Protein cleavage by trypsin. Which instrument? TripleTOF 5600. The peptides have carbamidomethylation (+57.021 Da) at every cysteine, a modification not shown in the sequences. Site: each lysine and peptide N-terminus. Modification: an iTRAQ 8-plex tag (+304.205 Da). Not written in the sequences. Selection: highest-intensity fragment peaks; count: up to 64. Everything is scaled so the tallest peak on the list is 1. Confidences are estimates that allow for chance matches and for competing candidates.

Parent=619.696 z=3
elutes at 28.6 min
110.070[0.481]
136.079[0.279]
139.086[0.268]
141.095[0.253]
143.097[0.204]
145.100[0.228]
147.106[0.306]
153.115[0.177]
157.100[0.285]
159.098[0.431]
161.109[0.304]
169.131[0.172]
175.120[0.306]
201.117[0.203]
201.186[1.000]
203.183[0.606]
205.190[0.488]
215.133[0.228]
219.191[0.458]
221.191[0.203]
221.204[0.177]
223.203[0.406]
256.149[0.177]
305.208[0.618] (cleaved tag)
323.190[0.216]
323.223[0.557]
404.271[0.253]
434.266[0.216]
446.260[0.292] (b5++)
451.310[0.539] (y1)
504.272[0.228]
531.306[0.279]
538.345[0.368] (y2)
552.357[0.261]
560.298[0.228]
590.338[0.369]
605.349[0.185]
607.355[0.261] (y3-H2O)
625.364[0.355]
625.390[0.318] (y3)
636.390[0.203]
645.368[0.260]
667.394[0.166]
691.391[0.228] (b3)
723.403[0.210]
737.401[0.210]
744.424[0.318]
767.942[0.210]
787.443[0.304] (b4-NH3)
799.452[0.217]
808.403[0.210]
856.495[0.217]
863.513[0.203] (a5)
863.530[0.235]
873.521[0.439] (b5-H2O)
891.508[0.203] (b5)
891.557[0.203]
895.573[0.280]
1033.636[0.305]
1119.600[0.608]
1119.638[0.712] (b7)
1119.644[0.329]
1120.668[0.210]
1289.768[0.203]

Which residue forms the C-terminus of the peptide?
That is lysine (K).

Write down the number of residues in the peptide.
11 residues long.

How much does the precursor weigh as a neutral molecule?
The expression (m/z − 1.00728) × 3 evaluates to 1856.066 Da.

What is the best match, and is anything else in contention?
RTEISIDISSK
Confidence in the match: very high, 98%

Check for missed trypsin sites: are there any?
missed=1; after R1.

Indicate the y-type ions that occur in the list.
y1, y2 and y3.

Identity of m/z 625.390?
The annotation at m/z 625.390 is y3, which stands for the last 3 residues (SSK), charge 1+.